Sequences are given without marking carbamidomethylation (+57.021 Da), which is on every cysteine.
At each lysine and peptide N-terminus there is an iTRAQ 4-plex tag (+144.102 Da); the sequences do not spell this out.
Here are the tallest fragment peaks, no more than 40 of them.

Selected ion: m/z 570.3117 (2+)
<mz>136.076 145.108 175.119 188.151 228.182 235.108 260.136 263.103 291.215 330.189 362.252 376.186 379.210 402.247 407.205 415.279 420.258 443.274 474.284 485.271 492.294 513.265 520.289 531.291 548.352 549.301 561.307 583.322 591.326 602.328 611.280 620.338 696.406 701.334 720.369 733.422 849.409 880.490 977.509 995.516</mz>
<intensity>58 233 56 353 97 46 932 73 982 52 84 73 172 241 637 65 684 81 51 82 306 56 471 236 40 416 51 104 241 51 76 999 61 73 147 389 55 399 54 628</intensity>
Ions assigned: 291.215 -> y1 +K; 420.258 -> y2 +E; 549.301 -> y3 +E; 620.338 -> y4 +A; 733.422 -> y5 +L; 880.490 -> y6 +F; 260.136 -> b1 +D; 407.205 -> b2 +F; 520.289 -> b3 +L; 591.326 -> b4 +A; 720.369 -> b5 +E; 849.409 -> b6 +E; 402.247 -> y2-H2O; 531.291 -> y3-H2O; 602.328 -> y4-H2O; 379.210 -> a2; 492.294 -> a3; 561.307 -> precursor-H2O++; 145.108 -> tag ion
Likeliest peptide: DFLAEEK - firm
Mods: only the fixed ones
Chemical formula: C46[13C]6H82N10[15N]2O16
Monoisotopic mass: 1138.6114 Da
Error: -2.2 ppm
Intensity explained: 77%
Backbone bonds with an ion: 6 of 6
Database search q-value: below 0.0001
Measured neutral mass: 1138.609 Da
Order not shown by the fragments: none

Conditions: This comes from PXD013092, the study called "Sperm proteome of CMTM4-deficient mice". Sampled organism(s): Mus musculus. Recorded for this sample: material: sperm; itraq mix: Cmtm4 knockout and wild type. The sample was digested using trypsin. Instrument of acquisition: Q Exactive.